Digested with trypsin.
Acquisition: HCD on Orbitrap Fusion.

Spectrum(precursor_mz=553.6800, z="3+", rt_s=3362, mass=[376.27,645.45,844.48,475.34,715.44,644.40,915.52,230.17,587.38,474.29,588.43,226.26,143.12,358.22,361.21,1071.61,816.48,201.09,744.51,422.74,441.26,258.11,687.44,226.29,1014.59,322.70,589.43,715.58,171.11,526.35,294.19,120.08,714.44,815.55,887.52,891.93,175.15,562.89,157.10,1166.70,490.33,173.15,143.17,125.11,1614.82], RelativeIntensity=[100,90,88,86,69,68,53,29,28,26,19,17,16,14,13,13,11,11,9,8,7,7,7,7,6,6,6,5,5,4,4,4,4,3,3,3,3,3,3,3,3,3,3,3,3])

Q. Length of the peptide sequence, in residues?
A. It contains 12 residues.

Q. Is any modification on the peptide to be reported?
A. Yes: a TMT 6/10/11-plex tag on the N-terminus and a TMT 6/10/11-plex tag on K12.

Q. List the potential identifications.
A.
1. [TMT6plex]-MLLGAEAVGLVK[TMT6plex]	99%

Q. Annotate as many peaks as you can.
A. 376.27 is y(1), 475.34 is y(2), 588.43 is y(3), 645.45 is y(4), 744.51 is y(5), 815.55 is y(6), 358.22 is y(9)^3, 361.21 is b(1), 474.29 is b(2), 587.38 is b(3), 644.40 is b(4), 715.44 is b(5), 844.48 is b(6), 915.52 is b(7), 1014.59 is b(8), 1071.61 is b(9), 687.44 is a(5), 816.48 is a(6), 887.52 is a(7), 143.12 is internal-LG-28, 157.10 is internal-VG, 171.11 is internal-LG, 201.09 is internal-AE, 258.11 is internal-GAE, 230.17 is tag ion